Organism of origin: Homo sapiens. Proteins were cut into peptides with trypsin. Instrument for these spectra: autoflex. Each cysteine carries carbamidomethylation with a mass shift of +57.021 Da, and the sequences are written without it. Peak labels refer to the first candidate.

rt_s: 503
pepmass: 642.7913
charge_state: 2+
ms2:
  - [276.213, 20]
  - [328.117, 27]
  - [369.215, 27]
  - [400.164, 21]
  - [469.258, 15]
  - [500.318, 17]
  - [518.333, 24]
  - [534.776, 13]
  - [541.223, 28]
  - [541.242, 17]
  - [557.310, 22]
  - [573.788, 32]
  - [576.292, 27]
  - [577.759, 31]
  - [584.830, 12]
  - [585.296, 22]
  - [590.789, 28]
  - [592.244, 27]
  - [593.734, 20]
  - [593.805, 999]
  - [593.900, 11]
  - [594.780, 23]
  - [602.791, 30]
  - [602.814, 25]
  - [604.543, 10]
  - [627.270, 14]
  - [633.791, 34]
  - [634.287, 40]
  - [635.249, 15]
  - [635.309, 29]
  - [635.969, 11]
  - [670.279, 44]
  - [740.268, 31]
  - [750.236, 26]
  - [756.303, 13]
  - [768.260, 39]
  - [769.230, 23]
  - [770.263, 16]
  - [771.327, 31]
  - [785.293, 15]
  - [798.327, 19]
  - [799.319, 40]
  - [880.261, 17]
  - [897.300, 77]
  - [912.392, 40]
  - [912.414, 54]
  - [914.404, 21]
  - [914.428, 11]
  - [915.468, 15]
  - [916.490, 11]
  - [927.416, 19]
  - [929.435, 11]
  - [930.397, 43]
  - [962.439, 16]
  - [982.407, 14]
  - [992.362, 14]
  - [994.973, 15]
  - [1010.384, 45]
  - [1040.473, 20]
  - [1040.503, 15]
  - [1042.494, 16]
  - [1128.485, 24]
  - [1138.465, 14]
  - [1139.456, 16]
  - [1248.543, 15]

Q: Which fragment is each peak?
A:
* 593.81 = p-H3PO4^2
* 897.30 = b(7)
* 912.41 = b(8)-H3PO4
* 1010.38 = b(8)
* 670.28 = b(6)-H3PO4
* 799.32 = b(7)-H3PO4
* 634.29 = p-NH3^2
* 768.26 = b(6)
* 633.79 = p-H2O^2
* 1128.49 = y(9)
* 400.16 = b(7)-H3PO4^2
* 541.24 = b(5)-H3PO4
* 1040.50 = b(9)-H3PO4

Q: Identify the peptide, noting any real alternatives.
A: RDAS[Phospho]EEELKK
Reliability: 99%
Could also be: none

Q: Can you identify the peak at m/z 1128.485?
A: m/z 1128.485 is labelled y(9), which refers to the last 9 residues (DASEEELKK), charge 1+.

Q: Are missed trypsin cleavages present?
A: 2 altogether: after R1 and K9.